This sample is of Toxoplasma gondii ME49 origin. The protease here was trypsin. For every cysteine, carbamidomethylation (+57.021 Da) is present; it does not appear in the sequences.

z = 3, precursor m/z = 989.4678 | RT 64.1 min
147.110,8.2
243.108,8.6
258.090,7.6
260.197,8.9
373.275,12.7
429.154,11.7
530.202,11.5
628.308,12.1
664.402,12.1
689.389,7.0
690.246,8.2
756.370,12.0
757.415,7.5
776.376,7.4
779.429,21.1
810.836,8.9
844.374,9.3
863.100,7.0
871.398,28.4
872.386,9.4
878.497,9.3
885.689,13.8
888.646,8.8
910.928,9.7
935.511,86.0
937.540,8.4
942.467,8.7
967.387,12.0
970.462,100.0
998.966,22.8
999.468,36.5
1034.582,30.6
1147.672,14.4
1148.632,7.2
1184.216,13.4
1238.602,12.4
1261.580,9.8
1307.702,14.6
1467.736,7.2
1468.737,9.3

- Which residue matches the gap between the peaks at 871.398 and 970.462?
  gap=99.064; residue=valine (V); residue mass=99.068

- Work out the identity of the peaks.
  y1 +K = 147.110 | y2 +L = 260.197 | y5 +QYL = 664.402 | y6 +D = 779.429 | y7 +V = 878.497 | y8 +G = 935.511 | y9 +V = 1034.582 | y10 +L = 1147.672 | y11 +C = 1307.702 | y12 +C = 1467.736 | y17++ = 998.966 | b5 = 628.308 | b6 +Q = 756.370 | b7 +D = 871.398 | b8 +V = 970.462 | y13-NH3++ = 776.376 | a8 = 942.467 | int. PC = 258.090 | int. PCGN = 429.154 | int. PCGNT = 530.202 | y17++ isotope = 999.468 | y12 isotope = 1468.737

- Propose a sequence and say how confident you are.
  YVEHVQDVPCGNTCCLVGVDQYLLK, probability 99%

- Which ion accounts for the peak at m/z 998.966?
  For m/z 998.966, the assignment is y17++: the last 17 residues (PCGNTCCLVGVDQYLLK), charge 2+.

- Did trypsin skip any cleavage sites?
  None present.